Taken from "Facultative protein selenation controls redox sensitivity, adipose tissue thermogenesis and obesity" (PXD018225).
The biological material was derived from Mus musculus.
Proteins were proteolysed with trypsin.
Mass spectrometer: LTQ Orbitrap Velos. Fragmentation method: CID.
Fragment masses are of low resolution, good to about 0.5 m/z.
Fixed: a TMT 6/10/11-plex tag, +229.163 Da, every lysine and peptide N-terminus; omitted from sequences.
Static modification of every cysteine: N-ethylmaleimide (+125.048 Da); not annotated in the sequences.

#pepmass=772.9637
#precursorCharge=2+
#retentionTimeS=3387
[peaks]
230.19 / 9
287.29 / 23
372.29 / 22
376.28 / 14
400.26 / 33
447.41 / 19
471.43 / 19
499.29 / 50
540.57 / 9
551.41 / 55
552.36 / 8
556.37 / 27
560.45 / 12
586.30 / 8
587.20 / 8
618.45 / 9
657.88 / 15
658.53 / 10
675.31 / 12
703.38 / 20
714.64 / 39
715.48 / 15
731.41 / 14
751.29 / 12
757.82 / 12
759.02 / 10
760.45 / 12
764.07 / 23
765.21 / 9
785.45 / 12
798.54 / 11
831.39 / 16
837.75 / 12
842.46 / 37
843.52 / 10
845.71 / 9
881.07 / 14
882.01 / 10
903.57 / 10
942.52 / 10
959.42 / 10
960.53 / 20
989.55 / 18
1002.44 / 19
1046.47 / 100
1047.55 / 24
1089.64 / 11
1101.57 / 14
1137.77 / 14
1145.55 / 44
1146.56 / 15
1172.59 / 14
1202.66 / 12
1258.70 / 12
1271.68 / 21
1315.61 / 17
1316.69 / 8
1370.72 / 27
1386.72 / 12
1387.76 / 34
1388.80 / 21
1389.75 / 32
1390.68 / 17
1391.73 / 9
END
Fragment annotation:
785.45  y8
842.46  y9 +G
989.55  y10 +F
1046.47  y11 +G
1145.55  y12 +V
1258.70  y13 +L
287.29  b1 +G
400.26  b2 +L
499.29  b3 +V
556.37  b4 +G
703.38  b5 +F
760.45  b6 +G
831.39  b7 +A
1002.44  b9 +GN
1101.57  b10 +V
1172.59  b11 +A
1271.68  b12 +V
1370.72  b13 +V
372.29  a2
471.43  a3
675.31  a5
764.07  precursor-H2O++
843.52  y9 isotope
1047.55  y11 isotope
1146.56  y12 isotope
Suggested sequence: GLVGFGAGNVAVVR
Posterior probability: 99%
Modified residues: only the fixed ones | Chemical formula: C67[13C]4H118N19[15N]O18 | Calculated monoisotopic mass: 1543.9038 Da | Precursor mass error: +5.9 ppm | Bond coverage: 12 of 13 | Source protein: Major facilitator superfamily domain-containing protein 8 (Mfsd8, Q8BH31) | Residues: 141-154 | Species: Mus musculus | Neutral mass: 1543.913 Da | Stretches of unproven order: G8-N9